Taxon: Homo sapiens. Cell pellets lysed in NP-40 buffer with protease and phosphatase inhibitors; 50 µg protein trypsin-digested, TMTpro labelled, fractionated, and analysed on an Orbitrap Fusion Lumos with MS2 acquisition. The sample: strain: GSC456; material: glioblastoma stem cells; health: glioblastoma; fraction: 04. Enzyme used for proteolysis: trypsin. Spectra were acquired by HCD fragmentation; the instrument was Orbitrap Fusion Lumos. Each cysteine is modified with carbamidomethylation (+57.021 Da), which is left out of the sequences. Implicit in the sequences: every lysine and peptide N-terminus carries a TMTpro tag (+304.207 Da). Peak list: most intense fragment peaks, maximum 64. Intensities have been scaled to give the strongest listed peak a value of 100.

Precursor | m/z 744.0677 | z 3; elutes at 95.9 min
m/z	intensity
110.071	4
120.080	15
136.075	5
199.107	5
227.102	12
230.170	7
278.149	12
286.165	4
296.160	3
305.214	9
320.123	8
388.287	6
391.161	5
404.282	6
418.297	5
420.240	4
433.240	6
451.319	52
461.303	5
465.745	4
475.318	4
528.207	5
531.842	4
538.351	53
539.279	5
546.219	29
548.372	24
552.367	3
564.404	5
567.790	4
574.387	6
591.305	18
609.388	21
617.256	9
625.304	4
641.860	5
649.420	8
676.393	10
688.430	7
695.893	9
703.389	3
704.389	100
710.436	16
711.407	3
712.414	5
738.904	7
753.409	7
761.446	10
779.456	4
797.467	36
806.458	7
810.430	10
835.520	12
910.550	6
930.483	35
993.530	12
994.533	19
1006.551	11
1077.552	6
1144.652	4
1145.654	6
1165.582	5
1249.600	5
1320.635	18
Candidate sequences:
- N(+0.98)GNLPEFGDAISTASK (0.98)
PTMs: deamidation on N1
Monoisotopic mass: 2229.1774 Da
Precursor error: +1.7 ppm
Cleavages seen: 12 of 15
Protein match: Talin-1 (TLN1, Q9Y490)
Neutral mass: 2229.181 Da
Residues whose order the peaks leave open: G2-N3, P5-E6, G8-D9
Annotated peaks:
F immonium 120.08
internal-PE-CO 199.11
internal-PE 227.10
cleaved tag 305.21
internal-FGD 320.12
internal-FGDA 391.16
b_1 420.24
y_1 451.32
y_2 538.35
internal-PEFGD 546.22
b_3 591.31
y_3 609.39
internal-PEFGDA 617.26
a_4 676.39
b_4 704.39
y_4 710.44
y_5-H2O 779.46
y_5 797.47
y_6 910.55
b_6 930.48
b_7 1077.55
b_9 1249.60
b_10 1320.64